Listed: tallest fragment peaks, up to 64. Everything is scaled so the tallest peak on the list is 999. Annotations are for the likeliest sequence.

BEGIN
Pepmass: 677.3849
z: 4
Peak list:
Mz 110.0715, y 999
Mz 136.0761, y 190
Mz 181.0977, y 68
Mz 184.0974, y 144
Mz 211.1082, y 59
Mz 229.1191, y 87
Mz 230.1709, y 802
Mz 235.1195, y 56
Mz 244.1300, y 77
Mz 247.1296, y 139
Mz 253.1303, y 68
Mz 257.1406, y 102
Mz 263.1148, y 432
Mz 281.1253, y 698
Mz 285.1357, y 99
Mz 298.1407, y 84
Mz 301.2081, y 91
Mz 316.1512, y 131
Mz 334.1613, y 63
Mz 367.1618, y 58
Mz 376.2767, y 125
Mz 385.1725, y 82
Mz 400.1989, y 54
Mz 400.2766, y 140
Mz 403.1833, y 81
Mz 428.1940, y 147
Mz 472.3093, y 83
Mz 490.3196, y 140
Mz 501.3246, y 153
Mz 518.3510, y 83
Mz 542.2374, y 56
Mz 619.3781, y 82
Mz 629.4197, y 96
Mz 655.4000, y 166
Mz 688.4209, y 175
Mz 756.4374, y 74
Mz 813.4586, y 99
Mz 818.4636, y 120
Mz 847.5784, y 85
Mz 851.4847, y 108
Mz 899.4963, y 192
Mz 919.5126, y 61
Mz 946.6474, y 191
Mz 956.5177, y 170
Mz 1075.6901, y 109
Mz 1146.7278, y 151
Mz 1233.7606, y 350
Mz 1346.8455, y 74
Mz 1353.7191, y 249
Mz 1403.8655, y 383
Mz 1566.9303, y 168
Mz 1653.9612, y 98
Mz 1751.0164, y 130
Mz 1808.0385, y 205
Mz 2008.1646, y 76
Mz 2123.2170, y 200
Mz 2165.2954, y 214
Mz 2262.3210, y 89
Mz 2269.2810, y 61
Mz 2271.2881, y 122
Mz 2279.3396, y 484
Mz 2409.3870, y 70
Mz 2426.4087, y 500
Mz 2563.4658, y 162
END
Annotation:
110.07: imm. H
136.08: imm. Y
211.11: internal EV-H2O
229.12: internal EV
230.17: intact tag
253.13: a2+
257.14: internal HF-CO
263.11: b2-H2O+
281.13: b2+
285.14: internal HF
376.28: y1+
400.20: a3+
428.19: b3+
472.31: y2-H2O+
490.32: y2+
542.24: b4+
619.38: internal FNK(tmt)
756.44: internal HFNK(tmt)
847.58: y3+
899.50: b5+
946.65: y4+
956.52: b6+
1075.69: y5+
1146.73: y6+
1233.76: y7+
1346.85: y8+
1403.87: y9+
1566.93: y10+
1653.96: y11+
1751.02: y12+
1808.04: y13+
2165.30: y14+
2262.32: y15-NH3+
2279.34: y15+
2409.39: y16-NH3+
2426.41: y16+
2563.47: y17+
Shortlist:
* (ac)-THFNK(tmt)GPSYGLSAEVK(tmt)NK(tmt) - 0.99
PTMs: acetylation on the N-terminus, a TMT 6/10/11-plex tag on K5, a TMT 6/10/11-plex tag on K16 and a TMT 6/10/11-plex tag on K18; Chemical formula: C114[13C]12H199N28[15N]3O34; Monoisotopic mass: 2705.5109 Da; Precursor mass error: -0.2 ppm; Explained intensity: 73%; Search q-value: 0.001; From protein: Calponin-3 (CNN3, Q15417); Taxon: Homo sapiens; Precursor neutral mass: 2705.510 Da

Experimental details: Sample source (organism): Homo sapiens. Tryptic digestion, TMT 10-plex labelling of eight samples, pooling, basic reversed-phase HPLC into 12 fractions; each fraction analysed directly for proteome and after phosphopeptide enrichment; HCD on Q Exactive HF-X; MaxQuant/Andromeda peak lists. The proteins had been digested by trypsin. Spectrometer: Q Exactive HF-X. Peaks come from MaxQuant's processed lists, in which most multiply charged fragments are given as 1+.